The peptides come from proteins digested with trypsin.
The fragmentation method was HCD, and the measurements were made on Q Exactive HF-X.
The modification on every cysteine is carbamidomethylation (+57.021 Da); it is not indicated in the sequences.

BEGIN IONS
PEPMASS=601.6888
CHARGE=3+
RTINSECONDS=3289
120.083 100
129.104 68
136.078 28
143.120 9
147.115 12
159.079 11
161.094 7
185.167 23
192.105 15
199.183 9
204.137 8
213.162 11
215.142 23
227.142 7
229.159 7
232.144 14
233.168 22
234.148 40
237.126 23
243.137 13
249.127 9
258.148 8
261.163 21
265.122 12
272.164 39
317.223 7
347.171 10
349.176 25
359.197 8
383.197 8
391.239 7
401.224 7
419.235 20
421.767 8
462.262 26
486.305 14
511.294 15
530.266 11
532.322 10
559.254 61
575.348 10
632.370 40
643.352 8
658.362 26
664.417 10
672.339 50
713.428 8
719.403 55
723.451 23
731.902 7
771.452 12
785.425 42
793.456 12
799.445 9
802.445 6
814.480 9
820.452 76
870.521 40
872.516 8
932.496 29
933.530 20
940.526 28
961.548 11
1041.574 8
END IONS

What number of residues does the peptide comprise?
17 residues in total.

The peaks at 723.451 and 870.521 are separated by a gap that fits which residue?
The match is phenylalanine (F): gap 147.070, residue mass 147.068.

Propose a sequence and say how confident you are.
VLKPN[Deamidated]GLFITSGIIDSK - probable

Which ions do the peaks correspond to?
120.08 [immonium F] | 820.45 [y8] | 129.10 [y1-18] | 719.40 [y7] | 870.52 [b8] | 234.15 [y2] | 632.37 [y6] | 462.26 [y4] | 349.18 [y3] | 185.17 [a2] | 723.45 [b7] | 933.53 [y9] | 147.12 [y1] | 530.27 [PN[Deamidated]GLF internal] | 213.16 [b2] | 575.35 [y5] | 258.15 [SGI internal] | 359.20 [ITSG internal] | 643.35 [PN[Deamidated]GLFI internal] | 383.20 [PN[Deamidated]GL internal] | 731.90 [y14(2+)] | 802.45 [y8-18]

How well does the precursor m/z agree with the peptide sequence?
Using the theoretical m/z of 601.6803, one obtains an error of +14.2 ppm.

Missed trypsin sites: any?
Count: 0.

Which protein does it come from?
Ribosomal protein L11 methyltransferase (prmA, A0AAW8RA66, Carnobacterium divergens), residues 264 to 280; the same sequence is also encoded elsewhere (other genes: 1).